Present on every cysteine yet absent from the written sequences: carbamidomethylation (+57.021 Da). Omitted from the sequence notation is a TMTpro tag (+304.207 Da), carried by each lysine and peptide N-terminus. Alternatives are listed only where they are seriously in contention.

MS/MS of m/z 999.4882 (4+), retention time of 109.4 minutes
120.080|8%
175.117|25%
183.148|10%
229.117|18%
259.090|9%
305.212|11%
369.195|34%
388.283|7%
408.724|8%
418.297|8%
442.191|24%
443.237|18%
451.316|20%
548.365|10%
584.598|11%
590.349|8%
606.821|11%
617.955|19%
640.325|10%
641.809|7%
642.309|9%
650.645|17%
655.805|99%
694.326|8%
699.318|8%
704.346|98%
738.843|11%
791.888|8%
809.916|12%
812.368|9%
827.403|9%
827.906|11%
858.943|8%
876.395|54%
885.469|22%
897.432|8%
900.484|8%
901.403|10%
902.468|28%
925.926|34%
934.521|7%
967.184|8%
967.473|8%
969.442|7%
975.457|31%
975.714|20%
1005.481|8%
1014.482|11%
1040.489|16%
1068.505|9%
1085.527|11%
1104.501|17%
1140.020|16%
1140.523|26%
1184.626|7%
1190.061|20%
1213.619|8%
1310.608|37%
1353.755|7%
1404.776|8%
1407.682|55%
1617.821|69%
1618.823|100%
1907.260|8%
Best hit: ERPES(ph)PMVPSEQVVEEAVPLPPQALTTSQDGHR (0.99)
Modifications: phosphorylation on S5
Organism: Homo sapiens
Order not shown by the fragments: E1-R2, P3-E4, S5-V8, P9-E11, P19-L20, P21-Q23, S28-D30, G31-H32
Peak annotations:
  175.12 y1
  369.20 y3
  699.32 y6
  901.40 y8
  1014.48 y9
  1085.53 y10
  1407.68 y13
  704.35 y13^2
  1617.82 y15
  858.94 y16^2
  590.35 b2
  408.72 b4^2
  1310.61 b8
  655.81 b8^2
  812.37 b11^2
  876.40 b12^2
  925.93 b13^2
  975.46 b14^2
  1104.50 b16^2
  1140.02 b17^2
  1068.51 y10-NH3
  885.47 b5-H3PO4
  443.24 b5-H3PO4^2
  606.82 b8-H3PO4^2
  738.84 b10-H2O^2
  827.40 b12-H3PO4^2
  229.12 int. VE
  259.09 int. EE
  442.19 int. PSEQ
  640.33 int. PSEQVV
  305.21 tag ion
  827.91 b12-H3PO4^2 isotope
  1140.52 b17^2 isotope
  1618.82 y15 isotope

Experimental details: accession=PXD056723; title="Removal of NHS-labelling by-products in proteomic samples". Organisms in this study: Homo sapiens and Bos taurus. Digestion enzyme: trypsin. For these measurements the instrument was Orbitrap Ascend and fragmentation was done by HCD.